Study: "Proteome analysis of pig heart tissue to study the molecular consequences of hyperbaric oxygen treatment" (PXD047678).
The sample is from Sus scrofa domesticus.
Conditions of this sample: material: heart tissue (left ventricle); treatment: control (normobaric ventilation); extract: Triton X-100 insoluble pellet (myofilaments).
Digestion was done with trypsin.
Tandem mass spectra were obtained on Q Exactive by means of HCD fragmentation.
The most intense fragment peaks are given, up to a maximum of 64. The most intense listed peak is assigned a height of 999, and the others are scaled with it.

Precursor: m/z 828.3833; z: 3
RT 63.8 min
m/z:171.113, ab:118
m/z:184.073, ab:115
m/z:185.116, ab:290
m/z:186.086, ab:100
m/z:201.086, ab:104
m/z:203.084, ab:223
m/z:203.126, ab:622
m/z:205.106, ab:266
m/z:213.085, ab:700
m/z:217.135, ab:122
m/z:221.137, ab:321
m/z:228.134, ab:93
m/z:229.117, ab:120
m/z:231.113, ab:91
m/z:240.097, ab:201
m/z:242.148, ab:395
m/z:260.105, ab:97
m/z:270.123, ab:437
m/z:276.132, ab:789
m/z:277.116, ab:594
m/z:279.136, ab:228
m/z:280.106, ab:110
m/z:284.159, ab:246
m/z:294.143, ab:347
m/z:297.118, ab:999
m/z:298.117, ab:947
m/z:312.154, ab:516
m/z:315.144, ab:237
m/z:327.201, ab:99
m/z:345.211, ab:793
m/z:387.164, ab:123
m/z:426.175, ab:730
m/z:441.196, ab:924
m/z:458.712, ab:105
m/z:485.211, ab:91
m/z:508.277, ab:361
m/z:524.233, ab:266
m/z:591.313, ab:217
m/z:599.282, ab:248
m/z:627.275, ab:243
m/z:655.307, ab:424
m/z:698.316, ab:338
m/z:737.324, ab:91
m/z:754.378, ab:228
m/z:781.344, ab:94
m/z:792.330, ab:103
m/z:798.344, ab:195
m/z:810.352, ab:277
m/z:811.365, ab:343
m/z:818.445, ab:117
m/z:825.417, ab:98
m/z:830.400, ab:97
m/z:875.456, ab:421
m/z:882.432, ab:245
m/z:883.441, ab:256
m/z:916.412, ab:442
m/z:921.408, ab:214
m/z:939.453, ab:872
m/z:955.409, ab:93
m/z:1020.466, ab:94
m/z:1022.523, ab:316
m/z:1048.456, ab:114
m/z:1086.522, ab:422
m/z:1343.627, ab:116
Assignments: internal GGA (186.086) | internal GAV (228.134) | b2-NH3 (298.117) | internal PDV (312.154) | b2 (315.144) | y3-H2O (327.201) | y3 (345.211) | internal EWA (387.164) | b3-NH3 (426.175) | internal PDVE (441.196) | y4 (508.277) | y5-CH4SO (591.313) | y11-NH3^2 (599.282) | internal PDVEW (627.275) | y5 (655.307) | b6-NH3 (737.324) | y6 (754.378) | y7 (825.417) | y9-CH4SO (875.456) | y8 (882.432) | y8 isotope (883.441) | y9 (939.453) | y10-CH4SO (1022.523) | y10 (1086.522) | y12 (1343.627)
Best match: QWQPDVEWAEQFGGAVM[Oxidation]YPTK
Assignment confidence: 98%
Chemical formula: C114H159N27O34S | Calculated mass: 2482.1263 Da | Error: +0.7 ppm | Share of listed intensity explained: 46% | Bond coverage: 10 of 20 | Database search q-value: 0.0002 | Observed mass: 2482.128 Da | Order not shown by the fragments: Q1-W2, Q3-A9, E10-Q11, P19-K21